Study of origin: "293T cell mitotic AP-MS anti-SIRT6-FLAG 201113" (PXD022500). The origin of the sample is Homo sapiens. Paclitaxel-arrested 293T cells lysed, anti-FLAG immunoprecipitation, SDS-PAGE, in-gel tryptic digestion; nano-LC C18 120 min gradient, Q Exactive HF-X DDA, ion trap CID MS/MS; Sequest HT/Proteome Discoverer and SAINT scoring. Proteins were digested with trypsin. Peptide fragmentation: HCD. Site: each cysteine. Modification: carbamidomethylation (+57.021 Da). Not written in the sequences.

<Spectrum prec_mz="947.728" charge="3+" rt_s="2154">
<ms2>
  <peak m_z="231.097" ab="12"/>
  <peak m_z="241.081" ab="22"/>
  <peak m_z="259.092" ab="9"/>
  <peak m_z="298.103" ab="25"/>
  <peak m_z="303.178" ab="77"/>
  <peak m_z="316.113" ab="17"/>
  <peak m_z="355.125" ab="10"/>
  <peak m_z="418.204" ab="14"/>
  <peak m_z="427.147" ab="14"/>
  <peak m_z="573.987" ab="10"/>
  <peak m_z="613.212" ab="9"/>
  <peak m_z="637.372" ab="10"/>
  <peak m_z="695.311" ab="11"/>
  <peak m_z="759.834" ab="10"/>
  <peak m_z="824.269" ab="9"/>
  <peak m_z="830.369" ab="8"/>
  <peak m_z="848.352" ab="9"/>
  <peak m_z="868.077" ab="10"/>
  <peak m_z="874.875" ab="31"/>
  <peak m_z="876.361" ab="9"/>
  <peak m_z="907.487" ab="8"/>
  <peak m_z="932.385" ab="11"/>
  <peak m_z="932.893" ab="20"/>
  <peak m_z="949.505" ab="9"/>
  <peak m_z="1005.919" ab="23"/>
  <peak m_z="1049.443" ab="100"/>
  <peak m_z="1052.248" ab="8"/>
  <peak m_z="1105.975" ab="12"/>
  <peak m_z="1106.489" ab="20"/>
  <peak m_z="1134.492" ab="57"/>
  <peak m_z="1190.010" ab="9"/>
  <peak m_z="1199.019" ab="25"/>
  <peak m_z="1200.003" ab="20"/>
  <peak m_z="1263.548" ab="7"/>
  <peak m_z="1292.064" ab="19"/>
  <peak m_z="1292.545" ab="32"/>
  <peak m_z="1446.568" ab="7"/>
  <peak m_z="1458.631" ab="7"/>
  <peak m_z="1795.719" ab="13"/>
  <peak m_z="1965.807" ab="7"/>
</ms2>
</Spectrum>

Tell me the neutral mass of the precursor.
2840.162 Da, obtained as 3 × (m/z − 1.00728).

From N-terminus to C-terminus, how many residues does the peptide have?
Its length is 23 residues.

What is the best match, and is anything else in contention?
EEGEEGISFDTEEERQQWEDDQR
Assignment confidence: 99%
Alternatives: nothing close

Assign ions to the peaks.
231.10 a2, 241.08 b2-H2O, 259.09 b2, 298.10 b3-H2O, 303.18 y2, 316.11 b3, 418.20 y3, 427.15 b4-H2O, 613.21 b6-H2O, 695.31 y10++, 759.83 y11++, 848.35 y6, 874.88 y13++, 932.39 y14++, 932.89 y14++ 13C, 1005.92 y15++, 1049.44 y16++, 1105.98 y17++, 1134.49 y18++, 1190.01 y19-H2O++, 1199.02 y19++, 1263.55 y20++, 1292.06 y21++

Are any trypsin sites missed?
The chain stayed uncut after R15, which makes 1.

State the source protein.
Pre-mRNA-splicing factor ATP-dependent RNA helicase PRP16 (DHX38, Q92620), residues 298 to 320.